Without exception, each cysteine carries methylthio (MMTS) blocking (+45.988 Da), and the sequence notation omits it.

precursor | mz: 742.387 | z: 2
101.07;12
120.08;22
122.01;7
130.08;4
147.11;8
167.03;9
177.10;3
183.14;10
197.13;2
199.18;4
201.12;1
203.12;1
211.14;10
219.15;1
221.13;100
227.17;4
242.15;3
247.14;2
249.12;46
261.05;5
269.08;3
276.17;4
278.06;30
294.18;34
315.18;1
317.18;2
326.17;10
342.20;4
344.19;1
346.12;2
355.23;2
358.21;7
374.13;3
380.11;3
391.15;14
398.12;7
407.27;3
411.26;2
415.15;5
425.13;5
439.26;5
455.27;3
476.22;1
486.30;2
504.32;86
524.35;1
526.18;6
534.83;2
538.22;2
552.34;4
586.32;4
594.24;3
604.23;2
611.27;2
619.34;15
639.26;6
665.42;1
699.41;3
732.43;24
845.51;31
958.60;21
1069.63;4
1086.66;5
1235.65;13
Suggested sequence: TFCQLILDPIFK
How sure: 99%
Mods: only the fixed ones
Molecular formula: C70H110N14O17S2
Bond coverage: 10 of 11
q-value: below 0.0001
From protein: Elongation factor 2 (EEF2, Q90705)
Fragment assignments: imm(Q) = 101.07, imm(F) = 120.08, y1 = 147.11, int LI-CO = 199.18, int PI = 211.14, a2 = 221.13, int LI = 227.17, int QL = 242.15, b2 = 249.12, y2-H2O = 276.17, int CQ = 278.06, y2 = 294.18, int LDP = 326.17, int QLI = 355.23, int PIF = 358.21, b3-H2O = 380.11, int CQL = 391.15, b3 = 398.12, y3 = 407.27, int FCQ = 425.13, int ILDP = 439.26, y4 = 504.32, b4 = 526.18, y9-H2O++ = 534.83, int FCQL = 538.22, a5 = 611.27, y5 = 619.34, b5 = 639.26, y6 = 732.43, y7 = 845.51, y8 = 958.60, y9-NH3 = 1069.63, y9 = 1086.66, y10 = 1235.65

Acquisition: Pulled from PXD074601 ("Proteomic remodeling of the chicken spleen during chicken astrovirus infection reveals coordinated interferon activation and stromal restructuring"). Source species: Gallus gallus. Sample details: strain: specific-pathogen-free White Leghorn; material: spleen; time: 4 days post-infection. Digested with trypsin. MS used: Q Exactive.